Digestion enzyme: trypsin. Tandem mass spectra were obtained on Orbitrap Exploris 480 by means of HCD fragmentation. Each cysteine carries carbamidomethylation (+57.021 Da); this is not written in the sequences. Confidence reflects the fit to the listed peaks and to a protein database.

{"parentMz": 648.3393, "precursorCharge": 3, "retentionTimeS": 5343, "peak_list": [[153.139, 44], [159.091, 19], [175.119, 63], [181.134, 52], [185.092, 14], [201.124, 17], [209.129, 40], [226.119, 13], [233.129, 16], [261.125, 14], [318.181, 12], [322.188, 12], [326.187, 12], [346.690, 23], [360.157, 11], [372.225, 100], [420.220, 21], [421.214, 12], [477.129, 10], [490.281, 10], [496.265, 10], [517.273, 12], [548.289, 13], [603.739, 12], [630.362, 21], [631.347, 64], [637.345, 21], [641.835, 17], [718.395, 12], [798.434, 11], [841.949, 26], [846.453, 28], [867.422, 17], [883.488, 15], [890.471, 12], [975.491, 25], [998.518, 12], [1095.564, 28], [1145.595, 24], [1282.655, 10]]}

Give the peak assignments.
{"y2-NH3": 201.124, "internal PGA": 226.119, "a2": 233.129, "b2": 261.125, "y4": 372.225, "y13²⁺": 641.835, "y7": 718.395, "y16²⁺": 798.434, "y17²⁺": 841.949, "y9": 846.453, "y18²⁺": 890.471, "y10": 975.491, "y12": 1145.595, "y13": 1282.655}

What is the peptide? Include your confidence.
YPSLSLHGIEGAAFQPGAK
Posterior probability: 99%
Apparently also in the isolation window: KAPDFVFFAPR [z=2] - y1 175.119, y4 490.281, y5 637.345, y7 883.488, y8 998.518, y9 1095.564